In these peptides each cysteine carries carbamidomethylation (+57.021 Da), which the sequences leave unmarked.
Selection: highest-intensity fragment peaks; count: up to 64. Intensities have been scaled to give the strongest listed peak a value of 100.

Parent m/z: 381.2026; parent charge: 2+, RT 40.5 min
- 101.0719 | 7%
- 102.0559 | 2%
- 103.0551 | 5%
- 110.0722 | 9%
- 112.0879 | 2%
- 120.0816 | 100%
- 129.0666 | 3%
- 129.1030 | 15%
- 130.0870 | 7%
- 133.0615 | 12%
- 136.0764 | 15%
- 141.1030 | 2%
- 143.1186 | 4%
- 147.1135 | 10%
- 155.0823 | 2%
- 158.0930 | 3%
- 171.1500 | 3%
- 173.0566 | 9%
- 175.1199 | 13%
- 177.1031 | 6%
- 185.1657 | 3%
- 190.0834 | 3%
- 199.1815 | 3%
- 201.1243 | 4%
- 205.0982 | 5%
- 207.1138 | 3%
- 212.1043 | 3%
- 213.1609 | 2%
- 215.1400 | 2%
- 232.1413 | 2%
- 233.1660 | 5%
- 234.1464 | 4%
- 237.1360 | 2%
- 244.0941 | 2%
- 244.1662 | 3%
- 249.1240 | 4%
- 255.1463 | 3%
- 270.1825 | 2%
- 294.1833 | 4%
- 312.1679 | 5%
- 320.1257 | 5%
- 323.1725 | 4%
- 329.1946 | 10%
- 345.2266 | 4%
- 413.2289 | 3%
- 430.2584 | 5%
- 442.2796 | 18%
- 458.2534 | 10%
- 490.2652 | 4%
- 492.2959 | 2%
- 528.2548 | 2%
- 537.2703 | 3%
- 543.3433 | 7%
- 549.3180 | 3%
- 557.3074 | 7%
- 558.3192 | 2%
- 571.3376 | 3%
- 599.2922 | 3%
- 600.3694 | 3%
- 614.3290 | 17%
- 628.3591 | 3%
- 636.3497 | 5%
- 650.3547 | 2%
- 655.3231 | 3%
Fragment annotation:
112.0879  imm(R-NH3)
120.0816  imm(F)
155.0823  GP internal
158.0930  y1-NH3
173.0566  GD internal
175.1199  y1
177.1031  a2
205.0982  b2
255.1463  y2-NH3
312.1679  y3-NH3
320.1257  b3
329.1946  y3
442.2796  y4
557.3074  y5
614.3290  y6
Top candidate: FGDIGPR (secure)
Mods: none; Bonds covered: 5 of 6; Organism: Candida albicans; Neutral mass: 760.391 Da; Termini: one end was not made by the enzyme; Order taken from the database: G5-P6

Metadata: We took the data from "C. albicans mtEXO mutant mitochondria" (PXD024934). The sample was taken from Candida albicans. Recorded for this sample: material: isolated mitochondria; extract: FASP trypsin digest. Protease: trypsin. Fragmentation: HCD; instrument: LTQ Orbitrap Elite.